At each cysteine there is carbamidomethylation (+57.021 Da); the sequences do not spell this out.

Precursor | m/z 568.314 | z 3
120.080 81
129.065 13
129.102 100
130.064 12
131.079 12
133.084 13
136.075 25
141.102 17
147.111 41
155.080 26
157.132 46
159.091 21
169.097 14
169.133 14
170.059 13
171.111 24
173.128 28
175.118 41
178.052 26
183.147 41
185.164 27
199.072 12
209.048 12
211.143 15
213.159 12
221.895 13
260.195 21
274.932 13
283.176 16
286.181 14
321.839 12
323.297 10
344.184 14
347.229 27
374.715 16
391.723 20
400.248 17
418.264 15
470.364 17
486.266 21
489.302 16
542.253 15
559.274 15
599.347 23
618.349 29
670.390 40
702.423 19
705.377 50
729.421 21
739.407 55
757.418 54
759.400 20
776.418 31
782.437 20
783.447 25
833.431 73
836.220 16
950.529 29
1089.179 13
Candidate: SREILASLGASEAASLK
Estimated confidence: confident, 99%
Mods: none; Elemental formula: C72H127N21O26; Calculated mass: 1701.9261 Da; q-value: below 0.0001; From protein: Aminomethyltransferase (gcvT, A0A0K2G6S5); Location: 152-168; Taxon: Nitrospira moscoviensis; Precursor neutral mass: 1701.920 Da; Residues whose order the peaks leave open: S1-I4
Assignments: 129.102 (y1-H2O), 147.111 (y1), 260.195 (y2), 344.184 (y7-H2O²⁺), 347.229 (y3), 400.248 (y4-H2O), 418.264 (y4), 486.266 (b4), 489.302 (y5), 599.347 (b5), 618.349 (y6), 670.390 (b6), 705.377 (y7), 729.421 (a7), 739.407 (b7-H2O), 757.418 (b7), 759.400 (y8-NH3), 776.418 (y8), 833.431 (y9)

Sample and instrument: Source species: Nitrospira moscoviensis. Recorded for this sample: run type: fraction series; strain: M-1; genome: NZ_CP011801.1; material: cells; medium: NOB mineral salts medium with nitrite; setting: membrane bioreactor, steady state; extract: soluble protein fraction, high pH reversed-phase fractionated; fraction: high pH fraction 6. Peptides were generated by digestion with trypsin. MS instrument: Q Exactive.